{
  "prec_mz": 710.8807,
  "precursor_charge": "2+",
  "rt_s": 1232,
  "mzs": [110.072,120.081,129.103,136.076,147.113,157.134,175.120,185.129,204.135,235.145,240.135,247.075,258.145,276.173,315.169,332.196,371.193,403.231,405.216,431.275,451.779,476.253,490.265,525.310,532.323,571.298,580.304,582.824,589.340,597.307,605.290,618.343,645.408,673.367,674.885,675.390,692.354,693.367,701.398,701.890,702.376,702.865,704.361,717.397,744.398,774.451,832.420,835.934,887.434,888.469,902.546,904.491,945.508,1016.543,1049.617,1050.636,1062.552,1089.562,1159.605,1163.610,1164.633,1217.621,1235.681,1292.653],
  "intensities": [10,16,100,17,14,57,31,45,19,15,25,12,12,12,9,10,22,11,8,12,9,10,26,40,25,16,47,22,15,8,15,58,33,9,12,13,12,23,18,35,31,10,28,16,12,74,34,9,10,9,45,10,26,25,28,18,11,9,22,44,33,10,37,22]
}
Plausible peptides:
1. KEFAIDNLSAQGK, 99%
PTMs: none; Chemical formula: C62H101N17O21; Calculated mass: 1419.7358 Da; Precursor error: +7.8 ppm; Explained intensity: 33%; Bonds covered: 11 of 12; Protein match: Lipoprotein, putative (DVU_1648, Q72BI8); Measured neutral mass: 1419.747 Da; Residues the ladder does not order: N7-L8
Assignments:
ion	m/z
y1-H2O	129.103
y11	1163.610
y8	832.420
b6	704.361
y9	945.508
y5	490.265
b2-H2O	240.135
y10	1016.543
y12	1292.653
y2	204.135
y7	717.397
imm(F)	120.081
b5	589.340
y1	147.113
b2	258.145
y4	403.231
y3	332.196
b11	1217.621
b4	476.253
b10	1089.562
y3-NH3	315.169
b3	405.216
Probably co-isolated: AIADFKELTAGKR/2 at m/z 710.41, with y1 175.120, b2 185.129, b4 371.193, y4 431.275, y5 532.323, y6 645.408, y7 774.451, y8 902.546, y9 1049.617, y11 1235.681

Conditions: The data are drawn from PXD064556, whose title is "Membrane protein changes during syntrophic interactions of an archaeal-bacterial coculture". Species in the dataset: Nitratidesulfovibrio vulgaris str. Hildenborough and Methanococcus maripaludis S2. The sample: material: whole cells; medium: CCMA medium, anaerobic, 37 °C; time: stationary phase. Cleavage enzyme: trypsin. Spectra were recorded on Orbitrap Exploris 480 using HCD fragmentation.